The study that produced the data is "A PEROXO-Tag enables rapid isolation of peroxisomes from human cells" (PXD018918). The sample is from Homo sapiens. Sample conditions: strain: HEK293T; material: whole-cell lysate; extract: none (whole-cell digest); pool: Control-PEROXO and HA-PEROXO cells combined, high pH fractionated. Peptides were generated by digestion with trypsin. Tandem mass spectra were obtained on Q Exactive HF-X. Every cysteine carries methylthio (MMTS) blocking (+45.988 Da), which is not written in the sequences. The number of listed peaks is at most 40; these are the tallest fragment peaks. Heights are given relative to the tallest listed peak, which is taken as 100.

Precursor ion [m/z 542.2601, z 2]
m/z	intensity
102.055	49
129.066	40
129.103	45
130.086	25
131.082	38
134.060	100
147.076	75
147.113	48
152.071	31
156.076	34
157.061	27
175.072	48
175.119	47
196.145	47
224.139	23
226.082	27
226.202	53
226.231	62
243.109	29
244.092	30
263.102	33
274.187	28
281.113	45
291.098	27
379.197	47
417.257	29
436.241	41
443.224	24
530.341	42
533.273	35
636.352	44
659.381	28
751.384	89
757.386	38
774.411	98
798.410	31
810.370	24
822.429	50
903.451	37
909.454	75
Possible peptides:
- SSSADSLSTTK, very strong, 99%
Modifications: none; Elemental formula: C42H74N12O21; Calculated mass: 1082.5091 Da; Explained intensity: 34%; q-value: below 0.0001; Source protein: Exonuclease 1 (EXO1, Q9UQ84); Protein positions: 744-754; Species: Homo sapiens; Observed mass: 1082.506 Da; Order not shown by the fragments: S6-L7, S8-T10
Fragment assignments: y1 147.113, y4 436.241, y6 636.352, y7 751.384, y8 822.429, y9 909.454, b2 175.072, y1-18 129.103, y1-17 130.086, b2-18 157.061, b3-18 244.092, a2 147.076